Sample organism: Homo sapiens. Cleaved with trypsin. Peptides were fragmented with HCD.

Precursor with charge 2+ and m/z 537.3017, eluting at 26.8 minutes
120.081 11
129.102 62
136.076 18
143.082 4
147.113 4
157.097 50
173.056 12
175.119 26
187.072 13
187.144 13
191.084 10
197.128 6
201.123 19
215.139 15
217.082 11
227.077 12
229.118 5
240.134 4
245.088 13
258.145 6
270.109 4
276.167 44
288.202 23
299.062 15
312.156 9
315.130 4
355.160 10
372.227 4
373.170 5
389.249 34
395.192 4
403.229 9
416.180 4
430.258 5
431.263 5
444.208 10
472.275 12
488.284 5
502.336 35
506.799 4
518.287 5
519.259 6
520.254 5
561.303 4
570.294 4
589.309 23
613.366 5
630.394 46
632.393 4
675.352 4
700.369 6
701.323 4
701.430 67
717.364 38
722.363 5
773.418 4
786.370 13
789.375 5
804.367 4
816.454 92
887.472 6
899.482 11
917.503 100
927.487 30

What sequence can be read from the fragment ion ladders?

The precursor has m/z 537.3017 and charge 2+, which gives a neutral mass of 1072.589 Da.

y-ion ladder, read starting at the C-terminus, from H2O plus a proton (19.018):
y1 175.119: +156.101 = R
y2 276.167: +101.048 = T
y3 389.249: +113.082 = L/I
y4 502.336: +113.087 = L/I
y5 630.394: +128.058 = Q
y6 701.430: +71.036 = A
y7 816.454: +115.024 = D
y8 917.503: +101.049 = T
Step from the last y ion to MH+: 156.09 = possibly R, or G + V (order not shown)

b series, reading in from the N-terminus, initial value a proton (1.007):
b(n) 157.097: +156.090 = possibly R, or G + V (order not shown)
b(n) 258.145: +101.048 = T
b(n) 373.170: +115.025 = D
b(n) 444.208: +71.038 = A
b(n) 899.482: +455.274 = a gap that this step does not resolve
Interval from the last b ion to the full peptide (MH+ less H2O): 156.10 = R

Putting the steps together: [156.090 Da]TDAQLLTR. This is not a full sequence. Read L as L or I.

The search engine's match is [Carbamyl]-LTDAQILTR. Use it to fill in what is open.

Gap 156.090 -> [Carbamyl]-L (156.090)
Peptide mass: 1072.588 Da (calculated).

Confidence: 0.99
Fragment assignments: {"129.102": "a(1)", "157.097": "b(1)", "175.119": "y(1)", "187.072": "internal DA", "187.144": "internal LT-CO", "197.128": "internal LT-H2O", "215.139": "internal LT", "217.082": "internal TD", "240.134": "b(2)-H2O", "258.145": "b(2)", "276.167": "y(2)", "315.130": "internal DAQ", "355.160": "b(3)-H2O", "372.227": "y(3)-NH3", "373.170": "b(3)", "389.249": "y(3)", "416.180": "internal TDAQ", "444.208": "b(4)", "502.336": "y(4)", "613.366": "y(5)-NH3", "630.394": "y(5)", "701.430": "y(6)", "816.454": "y(7)", "899.482": "b(8)", "917.503": "y(8)"}